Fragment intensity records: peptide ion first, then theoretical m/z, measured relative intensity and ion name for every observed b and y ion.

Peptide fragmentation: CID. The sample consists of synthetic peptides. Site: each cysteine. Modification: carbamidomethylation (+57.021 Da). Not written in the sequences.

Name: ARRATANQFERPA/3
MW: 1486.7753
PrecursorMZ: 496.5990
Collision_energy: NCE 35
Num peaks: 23
187.1077 17 y2
192.6269 11 b3++
228.1455 11 b2
278.6693 17 b5++
310.1635 11 y5++
314.1879 11 b6++
343.2088 28 y3
371.2094 11 b7++
374.1928 11 y6++
431.2143 11 y7++
435.2386 100 b8++
455.2837 17 b4
466.7329 89 y8++
472.2514 61 y4
508.7729 17 b9++
517.2567 6 y9++
573.2941 67 b10++
619.3198 72 y5
630.8258 50 y11++
651.3447 17 b11++
699.8711 11 b12++
708.8763 6 y12++
747.3784 50 y6

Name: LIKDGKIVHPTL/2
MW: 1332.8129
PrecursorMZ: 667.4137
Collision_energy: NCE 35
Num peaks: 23
227.1754 2 b2
233.1496 3 y2
330.2024 39 y3
355.2704 3 b3
467.2613 13 y4
470.2973 12 b4
490.2822 7 y9++
502.8162 7 b9++
527.3188 2 b5
551.3426 10 b10++
554.3297 61 y10++
566.3297 7 y5
601.8664 34 b11++
610.8717 22 y11++
655.4138 6 b6
679.4138 7 y6
768.4978 6 b7
807.5087 3 y7
864.5302 27 y8
867.5662 33 b8
979.5571 38 y9
1004.6251 100 b9
1107.6521 18 y10

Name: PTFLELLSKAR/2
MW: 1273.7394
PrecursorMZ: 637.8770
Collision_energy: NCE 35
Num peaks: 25
199.1077 4 b2
246.1561 9 y2
344.2292 2 y6++
346.1761 18 b3
374.2510 18 y3
408.7505 2 y7++
459.2602 14 b4
461.2831 72 y4
465.2926 1 y8++
515.3026 3 b9++
538.8268 80 y9++
550.8212 2 b10++
574.3671 53 y5
588.3028 26 b5
589.3506 100 y10++
687.4512 65 y6
701.3868 30 b6
814.4709 14 b7
816.4938 80 y7
901.5029 7 b8
929.5778 49 y8
1029.5979 6 b9
1076.6462 36 y9
1100.6350 9 b10
1177.6940 8 y10

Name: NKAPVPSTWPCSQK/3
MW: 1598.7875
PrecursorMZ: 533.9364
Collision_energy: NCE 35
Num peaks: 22
243.1452 1 b2
304.1818 1 b6++
310.1471 10 y5++
314.1823 1 b3
347.6978 2 b7++
362.2034 1 y3
398.2216 4 b8++
403.1867 6 y6++
411.2350 1 b4
453.7105 5 y7++
491.2613 35 b9++
510.3035 18 b5
522.2341 100 y4
545.7529 15 y9++
619.2868 46 y5
643.8135 3 y11++
679.3321 2 y12++
694.3882 4 b7
727.3483 4 b13++
795.4359 4 b8
805.3661 7 y6
981.5153 2 b9

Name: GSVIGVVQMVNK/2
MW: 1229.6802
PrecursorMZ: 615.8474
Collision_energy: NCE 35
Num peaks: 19
244.1292 16 b3
261.1557 32 y2
357.2133 22 b4
360.2242 18 y3
414.2347 7 b5
491.2646 39 y4
494.2864 21 y9++
513.3031 36 b6
543.8206 10 y10++
587.3367 6 y11++
718.3916 74 y6
740.4301 24 b8
817.4600 26 y7
871.4706 17 b9
874.4815 100 y8
970.5390 54 b10
987.5656 18 y9
1084.5819 16 b11
1086.6340 2 y10

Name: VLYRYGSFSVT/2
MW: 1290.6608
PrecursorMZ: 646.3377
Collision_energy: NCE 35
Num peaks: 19
213.1598 5 b2
219.1339 5 y2
306.1660 7 y3
453.2344 5 y4
493.7584 4 b8++
532.3242 16 b4
537.2744 45 b9++
540.2664 15 y5
586.8086 100 b10++
597.2878 5 y6
695.3875 9 b5
752.4090 13 b6
760.3512 11 y7
839.4410 13 b7
916.4523 5 y8
986.5094 33 b8
1073.5415 33 b9
1079.5156 24 y9
1172.6099 9 b10

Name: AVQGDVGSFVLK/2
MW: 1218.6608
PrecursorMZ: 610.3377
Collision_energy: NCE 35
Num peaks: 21
260.1969 4 y2
299.1714 9 b3
356.1928 2 b4
359.2653 3 y3
432.7449 2 y8++
471.2198 6 b5
506.3337 5 y4
525.2849 100 y10++
570.2882 14 b6
574.8192 3 y11++
593.3657 7 y5
627.3097 4 b7
650.3872 38 y6
714.3417 2 b8
749.4556 12 y7
861.4101 2 b9
864.4825 7 y8
921.5040 44 y9
960.4785 5 b10
1049.5626 12 y10
1073.5626 5 b11

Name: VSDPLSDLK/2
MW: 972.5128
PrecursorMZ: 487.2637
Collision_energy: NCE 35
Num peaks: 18
147.1128 1 y1
187.1077 25 b2
260.1969 19 y2
302.1347 22 b3
336.7000 9 y6++
375.2238 3 y3
394.2134 29 y7++
399.1874 1 b4
437.7295 2 y8++
462.2558 8 y4
512.2715 4 b5
575.3399 5 y5
599.3035 2 b6
672.3926 100 y6
714.3304 17 b7
787.4196 97 y7
827.4146 4 b8
874.4517 36 y8

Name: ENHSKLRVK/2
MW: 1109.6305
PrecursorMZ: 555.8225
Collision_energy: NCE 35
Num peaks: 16
246.1812 3 y2
381.1517 9 b3
402.2823 12 y3
433.2356 9 b7++
434.2798 45 y7++
468.1837 6 b4
482.7698 91 b8++
491.3012 100 y8++
515.3664 21 y4
596.2787 3 b5
643.4614 15 y5
709.3628 3 b6
730.4934 30 y6
865.4639 3 b7
867.5523 6 y7
964.5323 6 b8

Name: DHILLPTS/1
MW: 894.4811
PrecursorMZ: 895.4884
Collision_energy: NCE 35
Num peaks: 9
253.0931 2 b2
304.1503 2 y3
366.1772 19 b3
417.2344 1 y4
479.2613 33 b4
592.3453 100 b5
643.4025 1 y6
689.3981 2 b6
790.4457 3 b7

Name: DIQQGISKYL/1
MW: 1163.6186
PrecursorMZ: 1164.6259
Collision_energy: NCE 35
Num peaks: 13
423.2602 2 y3
485.2354 3 b4
510.2922 9 y4
542.2569 17 b5
623.3763 2 y5
655.3409 21 b6
680.3978 9 y6
742.3730 14 b7
808.4564 4 y7
870.4680 7 b8
936.5149 10 y8
1033.5312 100 b9
1049.5990 49 y9

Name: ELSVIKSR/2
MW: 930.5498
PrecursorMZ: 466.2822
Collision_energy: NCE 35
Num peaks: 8
243.1339 12 b2
262.1510 25 y2
345.2189 100 y6++
390.2459 62 y3
401.7609 62 y7++
503.3300 88 y4
602.3984 25 y5
689.4304 100 y6

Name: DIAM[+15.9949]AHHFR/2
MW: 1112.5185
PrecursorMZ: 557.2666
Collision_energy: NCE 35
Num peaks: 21
175.1190 11 y1
229.1183 13 b2
298.6562 4 y4++
300.1554 13 b3
322.1874 38 y2
328.1471 2 b6++
334.1748 4 y5++
407.6925 24 y6++
443.2111 77 y7++
447.1908 9 b4
459.2463 63 y3
470.2107 5 b8++
499.7531 100 y8++
518.2279 17 b5
596.3052 50 y4
655.2868 24 b6
667.3423 43 y5
792.3458 25 b7
814.3777 15 y6
885.4148 21 y7
939.4141 14 b8

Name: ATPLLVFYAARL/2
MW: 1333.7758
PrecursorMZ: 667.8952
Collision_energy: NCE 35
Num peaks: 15
288.2030 2 y2
359.2401 3 y3
430.2773 3 y4
496.3130 3 b5
581.8528 23 y10++
593.3406 6 y5
595.3813 4 b6
602.3478 100 b11++
740.4090 5 y6
742.4498 3 b7
839.4774 5 y7
905.5131 3 b8
952.5615 1 y8
976.5502 3 b9
1047.5874 3 b10